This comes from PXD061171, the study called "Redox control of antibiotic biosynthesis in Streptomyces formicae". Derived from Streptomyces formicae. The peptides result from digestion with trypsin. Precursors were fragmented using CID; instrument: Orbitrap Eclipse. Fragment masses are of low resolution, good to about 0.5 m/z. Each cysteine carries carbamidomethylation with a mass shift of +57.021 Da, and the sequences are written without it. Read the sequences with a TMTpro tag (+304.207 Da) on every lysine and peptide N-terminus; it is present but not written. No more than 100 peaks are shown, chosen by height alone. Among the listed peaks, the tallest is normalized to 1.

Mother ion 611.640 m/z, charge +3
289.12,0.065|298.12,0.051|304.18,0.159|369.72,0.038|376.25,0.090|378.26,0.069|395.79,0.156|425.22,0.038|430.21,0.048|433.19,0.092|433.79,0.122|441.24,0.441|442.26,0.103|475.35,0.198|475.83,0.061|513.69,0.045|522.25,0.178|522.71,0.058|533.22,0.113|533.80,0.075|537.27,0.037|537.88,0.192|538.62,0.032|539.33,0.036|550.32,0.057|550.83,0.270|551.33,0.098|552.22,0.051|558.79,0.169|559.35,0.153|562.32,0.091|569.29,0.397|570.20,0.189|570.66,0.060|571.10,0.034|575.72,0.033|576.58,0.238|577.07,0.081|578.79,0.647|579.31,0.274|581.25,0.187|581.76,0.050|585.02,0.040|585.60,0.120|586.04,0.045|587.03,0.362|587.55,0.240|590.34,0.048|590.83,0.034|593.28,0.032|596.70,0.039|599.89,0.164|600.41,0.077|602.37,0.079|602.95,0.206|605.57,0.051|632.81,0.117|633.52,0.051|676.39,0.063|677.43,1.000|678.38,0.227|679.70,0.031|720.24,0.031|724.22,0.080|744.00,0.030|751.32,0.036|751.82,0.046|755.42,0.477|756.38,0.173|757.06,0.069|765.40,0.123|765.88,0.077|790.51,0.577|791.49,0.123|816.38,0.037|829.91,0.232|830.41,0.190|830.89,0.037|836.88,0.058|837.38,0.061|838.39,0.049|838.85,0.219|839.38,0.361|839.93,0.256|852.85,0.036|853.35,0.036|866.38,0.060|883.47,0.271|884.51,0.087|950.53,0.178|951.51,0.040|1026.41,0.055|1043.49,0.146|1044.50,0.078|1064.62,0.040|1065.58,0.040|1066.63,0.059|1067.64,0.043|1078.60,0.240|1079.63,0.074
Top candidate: AVSDLCQWQHER (confidence 0.99)
Formula: C72[13C]7H122N22[15N]2O24S | Share of listed intensity explained: 50% | Backbone bonds with an ion: 11 of 11 | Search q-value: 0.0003 | Source protein: Carrier domain-containing protein (KY5_2298c, A0A291Q723) | Location: 1580-1591 | Protein's organism: Streptomyces formicae | Order taken from the database: none
Fragment annotation: 304.18 (y2) | 376.25 (b1) | 441.24 (y3) | 475.35 (b2) | 475.83 (b6++) | 522.25 (y7++) | 551.33 (y4-H2O) | 562.32 (b3) | 569.29 (y4) | 570.20 (y4 isotope) | 578.79 (y8++) | 632.81 (b8++) | 677.43 (b4) | 678.38 (b4 isotope) | 755.42 (y5) | 756.38 (y5 isotope) | 765.40 (b10++) | 790.51 (b5) | 791.49 (b5 isotope) | 829.91 (b11++) | 883.47 (y6) | 884.51 (y6 isotope) | 950.53 (b6) | 951.51 (b6 isotope) | 1043.49 (y7) | 1044.50 (y7 isotope) | 1078.60 (b7) | 1079.63 (b7 isotope)